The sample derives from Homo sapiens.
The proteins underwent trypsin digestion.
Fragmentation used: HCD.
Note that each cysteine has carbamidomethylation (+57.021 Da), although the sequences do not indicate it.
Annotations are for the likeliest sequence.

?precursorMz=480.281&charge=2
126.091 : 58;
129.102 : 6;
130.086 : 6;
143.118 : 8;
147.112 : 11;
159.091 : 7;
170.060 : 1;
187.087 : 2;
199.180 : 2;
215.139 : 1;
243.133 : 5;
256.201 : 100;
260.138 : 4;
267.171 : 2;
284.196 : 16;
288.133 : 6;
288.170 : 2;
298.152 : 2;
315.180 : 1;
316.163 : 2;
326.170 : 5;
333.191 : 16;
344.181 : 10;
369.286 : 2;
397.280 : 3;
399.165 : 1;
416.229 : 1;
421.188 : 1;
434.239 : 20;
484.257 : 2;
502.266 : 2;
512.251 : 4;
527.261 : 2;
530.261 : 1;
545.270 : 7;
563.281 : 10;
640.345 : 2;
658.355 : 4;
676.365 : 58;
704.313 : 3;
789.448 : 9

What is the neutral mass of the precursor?
958.547 Da, obtained as 2 × (m/z − 1.00728).

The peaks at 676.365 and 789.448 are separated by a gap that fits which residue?
The difference is 113.083, which corresponds to leucine or isoleucine (L/I), residue mass 113.084.

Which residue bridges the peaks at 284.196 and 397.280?
The match is leucine or isoleucine (L/I): gap 113.084, residue mass 113.084.

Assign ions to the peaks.
147.11 is y1, 333.19 is y2, 434.24 is y3, 563.28 is y4, 676.37 is y5, 789.45 is y6, 284.20 is b2, 397.28 is b3, 129.10 is y1-H2O, 130.09 is y1-NH3, 315.18 is y2-H2O, 316.16 is y2-NH3, 416.23 is y3-H2O, 545.27 is y4-H2O, 658.36 is y5-H2O, 267.17 is b2-NH3, 143.12 is a1, 256.20 is a2, 369.29 is a3, 215.14 is IE-CO internal, 243.13 is IE internal, 260.14 is TW-CO internal, 288.13 is TW internal, 326.17 is IET-H2O internal, 344.18 is IET internal, 530.26 is IETW internal, 159.09 is imm. W

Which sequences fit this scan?
* [+42.0106]-KIIETWK | strong, 95%